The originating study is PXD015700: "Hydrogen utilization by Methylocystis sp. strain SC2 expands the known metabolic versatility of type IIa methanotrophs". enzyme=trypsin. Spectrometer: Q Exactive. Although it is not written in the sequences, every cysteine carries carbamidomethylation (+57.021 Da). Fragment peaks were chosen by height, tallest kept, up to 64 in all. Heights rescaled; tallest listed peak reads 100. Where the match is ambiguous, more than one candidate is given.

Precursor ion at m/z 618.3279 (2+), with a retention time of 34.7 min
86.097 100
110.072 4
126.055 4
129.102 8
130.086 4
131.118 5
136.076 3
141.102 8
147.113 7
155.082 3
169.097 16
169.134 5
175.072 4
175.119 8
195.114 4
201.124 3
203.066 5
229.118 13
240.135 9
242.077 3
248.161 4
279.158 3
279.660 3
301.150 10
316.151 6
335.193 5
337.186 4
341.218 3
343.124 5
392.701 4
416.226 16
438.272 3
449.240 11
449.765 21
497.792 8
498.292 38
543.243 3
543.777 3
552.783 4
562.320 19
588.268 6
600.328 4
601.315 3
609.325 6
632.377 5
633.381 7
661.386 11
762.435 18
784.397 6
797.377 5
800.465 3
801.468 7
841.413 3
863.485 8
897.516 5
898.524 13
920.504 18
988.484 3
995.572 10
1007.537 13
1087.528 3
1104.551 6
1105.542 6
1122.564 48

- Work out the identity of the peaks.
  m/z 147.113: y1 +K
m/z 248.161: y2 +T
m/z 335.193: y3 +S
m/z 449.240: y4 +N
m/z 562.320: y5 +L
m/z 661.386: y6 +V
m/z 762.435: y7 +T
m/z 863.485: y8 +T
m/z 920.504: y9 +G
m/z 1007.537: y10 +S
m/z 1122.564: y11 +D
m/z 229.118: b2 +ID
m/z 316.151: b3 +S
m/z 129.102: y1-H2O
m/z 130.086: y1-NH3
m/z 1104.551: y11-H2O
m/z 1105.542: y11-NH3
m/z 552.783: y11-H2O 2+
m/z 201.124: a2
m/z 609.325: precursor-H2O 2+
m/z 175.072: internal DS-CO
m/z 203.066: internal DS
m/z 86.097: imm. L/I

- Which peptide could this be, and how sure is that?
  IDSGTTVLNSTK
Probability correct: 99%
Lower-ranked matches: none in contention

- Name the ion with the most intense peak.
  m/z 86.097 is labelled imm. L/I, which refers to the immonium ion of leucine or isoleucine.